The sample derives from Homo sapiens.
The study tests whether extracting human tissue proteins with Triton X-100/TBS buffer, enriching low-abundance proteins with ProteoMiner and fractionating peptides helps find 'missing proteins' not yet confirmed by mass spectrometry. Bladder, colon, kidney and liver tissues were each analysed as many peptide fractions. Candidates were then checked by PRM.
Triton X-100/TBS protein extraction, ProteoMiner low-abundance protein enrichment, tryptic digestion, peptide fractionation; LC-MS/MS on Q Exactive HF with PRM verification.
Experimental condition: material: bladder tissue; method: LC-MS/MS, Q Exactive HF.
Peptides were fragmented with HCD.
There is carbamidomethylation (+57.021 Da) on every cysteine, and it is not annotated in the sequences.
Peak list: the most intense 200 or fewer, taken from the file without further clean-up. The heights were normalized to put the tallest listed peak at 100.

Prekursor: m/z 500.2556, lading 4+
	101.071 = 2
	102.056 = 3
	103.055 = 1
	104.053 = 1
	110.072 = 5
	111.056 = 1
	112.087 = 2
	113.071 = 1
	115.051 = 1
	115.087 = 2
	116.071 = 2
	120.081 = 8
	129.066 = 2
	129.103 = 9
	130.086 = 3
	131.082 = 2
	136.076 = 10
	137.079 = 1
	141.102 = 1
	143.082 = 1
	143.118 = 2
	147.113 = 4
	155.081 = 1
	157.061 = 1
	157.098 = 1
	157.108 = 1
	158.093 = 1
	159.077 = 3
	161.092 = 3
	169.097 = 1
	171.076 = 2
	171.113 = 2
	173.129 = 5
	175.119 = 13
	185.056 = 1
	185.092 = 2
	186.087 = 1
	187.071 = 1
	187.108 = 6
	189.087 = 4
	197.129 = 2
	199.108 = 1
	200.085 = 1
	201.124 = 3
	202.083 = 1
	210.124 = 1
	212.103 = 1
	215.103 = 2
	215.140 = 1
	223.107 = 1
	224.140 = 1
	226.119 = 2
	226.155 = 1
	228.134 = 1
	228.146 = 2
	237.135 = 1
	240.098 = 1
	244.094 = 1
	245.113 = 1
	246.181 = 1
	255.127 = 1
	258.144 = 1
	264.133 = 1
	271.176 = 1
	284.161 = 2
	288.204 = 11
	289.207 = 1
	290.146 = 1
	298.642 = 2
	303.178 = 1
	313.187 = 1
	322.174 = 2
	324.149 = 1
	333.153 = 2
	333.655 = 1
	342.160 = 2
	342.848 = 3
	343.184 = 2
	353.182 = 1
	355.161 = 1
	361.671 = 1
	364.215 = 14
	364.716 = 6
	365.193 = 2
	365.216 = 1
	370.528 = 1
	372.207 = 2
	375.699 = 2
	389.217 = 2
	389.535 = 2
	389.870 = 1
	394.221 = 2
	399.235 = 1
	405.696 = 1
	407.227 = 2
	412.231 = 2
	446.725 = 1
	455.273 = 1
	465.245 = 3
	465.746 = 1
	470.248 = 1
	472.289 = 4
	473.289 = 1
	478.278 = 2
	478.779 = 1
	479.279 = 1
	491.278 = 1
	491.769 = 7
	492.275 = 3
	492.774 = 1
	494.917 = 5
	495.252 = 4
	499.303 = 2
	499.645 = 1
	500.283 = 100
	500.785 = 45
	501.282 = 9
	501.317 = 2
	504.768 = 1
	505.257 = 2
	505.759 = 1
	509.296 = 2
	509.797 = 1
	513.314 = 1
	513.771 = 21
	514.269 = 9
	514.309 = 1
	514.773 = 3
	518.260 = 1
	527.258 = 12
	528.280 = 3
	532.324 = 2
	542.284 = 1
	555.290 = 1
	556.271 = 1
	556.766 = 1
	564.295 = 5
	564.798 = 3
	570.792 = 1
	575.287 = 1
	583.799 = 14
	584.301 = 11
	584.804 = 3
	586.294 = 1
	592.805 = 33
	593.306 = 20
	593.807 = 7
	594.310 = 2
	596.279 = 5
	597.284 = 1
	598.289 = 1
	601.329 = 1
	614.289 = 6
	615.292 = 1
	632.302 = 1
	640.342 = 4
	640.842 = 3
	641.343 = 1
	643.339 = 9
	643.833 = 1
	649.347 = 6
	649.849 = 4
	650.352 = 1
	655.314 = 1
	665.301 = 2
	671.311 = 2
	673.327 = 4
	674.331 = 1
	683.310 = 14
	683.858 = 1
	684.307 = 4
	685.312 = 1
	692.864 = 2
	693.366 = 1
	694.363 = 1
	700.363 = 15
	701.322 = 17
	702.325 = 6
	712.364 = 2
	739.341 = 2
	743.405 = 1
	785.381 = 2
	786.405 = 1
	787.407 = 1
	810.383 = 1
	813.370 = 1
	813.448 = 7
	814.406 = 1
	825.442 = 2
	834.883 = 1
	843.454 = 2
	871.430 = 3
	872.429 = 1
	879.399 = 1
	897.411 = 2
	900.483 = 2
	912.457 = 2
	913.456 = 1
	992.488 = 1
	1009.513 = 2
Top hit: RAPSDSSLGTPSDGRPELR - secure
Mods: none
Monoisotopic mass: 1996.9926 Da
Precursor mass error: +0.3 ppm
Explained intensity: 47%
Organism: Homo sapiens
Precursor neutral mass: 1996.993 Da
Peak annotations:
175.12	y1
288.20	y2
224.14	y5³⁺
364.22	y6²⁺
465.25	y8²⁺
513.77	y9²⁺
342.85	y9³⁺
564.30	y10²⁺
592.81	y11²⁺
649.35	y12²⁺
692.86	y13²⁺
228.15	b2
412.23	b4
527.26	b5
264.13	b5²⁺
614.29	b6
701.32	b7
814.41	b8
871.43	b9
912.46	b18²⁺
157.11	y1-H2O
158.09	y1-NH3
271.18	y2-NH3
399.24	y3-H2O
1009.51	y9-NH3
504.77	y9-H2O²⁺
505.26	y9-NH3²⁺
555.29	y10-H2O²⁺
583.80	y11-H2O²⁺
640.34	y12-H2O²⁺
683.86	y13-H2O²⁺
785.38	y15-NH3²⁺
394.22	b4-H2O
255.13	b5-H2O²⁺
596.28	b6-H2O
298.64	b6-H2O²⁺
683.31	b7-H2O
342.16	b7-H2O²⁺
586.29	a6
673.33	a7
131.08	int(GT-CO)
141.10	int(AP-CO)
143.12	int(LG-CO)
157.10	int(PS-CO)
159.08	int(GT)
169.10	int(AP)
171.11	int(LG)
173.13	int(SL-CO)
185.09	int(PS)
199.11	int(TP)
201.12	int(SL)
258.14	int(SLG)
102.06	immonium E
112.09	immonium R-NH3
289.21	y2+i
343.18	y9³⁺+i
364.72	y6²⁺+i
365.22	y6²⁺+2i
465.75	y8²⁺+i
505.76	y9-NH3²⁺+i
514.27	y9²⁺+i
514.77	y9²⁺+2i
564.80	y10²⁺+i
584.30	y11-H2O²⁺+i
584.80	y11-H2O²⁺+2i
593.31	y11²⁺+i
593.81	y11²⁺+2i
594.31	y11²⁺+3i
597.28	b6-H2O+i
598.29	b6-H2O+2i
615.29	b6+i
640.84	y12-H2O²⁺+i
641.34	y12-H2O²⁺+2i
649.85	y12²⁺+i
650.35	y12²⁺+2i
674.33	a7+i
684.31	b7-H2O+i
685.31	b7-H2O+2i
693.37	y13²⁺+i
702.33	b7+i
872.43	b9+i